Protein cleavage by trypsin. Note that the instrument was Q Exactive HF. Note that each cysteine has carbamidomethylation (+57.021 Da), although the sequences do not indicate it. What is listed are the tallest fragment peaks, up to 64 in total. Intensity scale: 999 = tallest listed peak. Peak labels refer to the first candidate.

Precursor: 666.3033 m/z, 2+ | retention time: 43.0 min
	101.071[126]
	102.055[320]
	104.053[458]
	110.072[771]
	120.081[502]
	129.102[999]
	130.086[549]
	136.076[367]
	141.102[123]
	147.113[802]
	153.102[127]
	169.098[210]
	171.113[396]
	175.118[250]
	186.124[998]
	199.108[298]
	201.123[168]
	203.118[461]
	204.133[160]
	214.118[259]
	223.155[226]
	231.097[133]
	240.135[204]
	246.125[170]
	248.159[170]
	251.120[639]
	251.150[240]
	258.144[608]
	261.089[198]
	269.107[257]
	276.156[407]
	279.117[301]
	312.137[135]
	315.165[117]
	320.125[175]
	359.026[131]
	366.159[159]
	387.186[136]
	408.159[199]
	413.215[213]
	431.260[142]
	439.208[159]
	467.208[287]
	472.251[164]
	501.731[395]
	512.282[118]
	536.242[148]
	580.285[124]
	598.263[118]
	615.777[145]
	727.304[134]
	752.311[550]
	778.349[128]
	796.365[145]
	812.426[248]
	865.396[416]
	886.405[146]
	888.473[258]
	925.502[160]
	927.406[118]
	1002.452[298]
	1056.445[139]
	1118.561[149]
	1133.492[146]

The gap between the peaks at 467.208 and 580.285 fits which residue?
The interval measures 113.077 and matches leucine or isoleucine (L/I), residue mass 113.084.

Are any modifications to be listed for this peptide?
Yes, list deamidation on Q10.

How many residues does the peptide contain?
The peptide has 11 residues.

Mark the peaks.
147.113 [y1+ +K], 276.156 [y2+ +Q(deam)], 536.242 [y4+ +ME], 752.311 [y6+ +SE], 865.396 [y7+ +I], 1002.452 [y8+ +H], 501.731 [y8++], 1133.492 [y9+ +M], 615.777 [y10++ +P], 199.108 [b2+ +TP], 467.208 [b4+ +MH], 580.285 [b5+ +I], 796.365 [b7+ +SE], 927.406 [b8+ +M], 1056.445 [b9+ +E], 129.102 [y1-H2O+], 130.086 [y1-NH3+], 258.144 [y2-H2O+], 387.186 [y3-H2O+], 312.137 [b3-H2O+], 778.349 [b7-H2O+], 171.113 [a2+], 439.208 [a4+], 366.159 [int PMH], 102.055 [immonium E], 104.053 [immonium M], 110.072 [immonium H]

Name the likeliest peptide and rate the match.
TPMHISEMEQ(deam)K
Probability: 0.99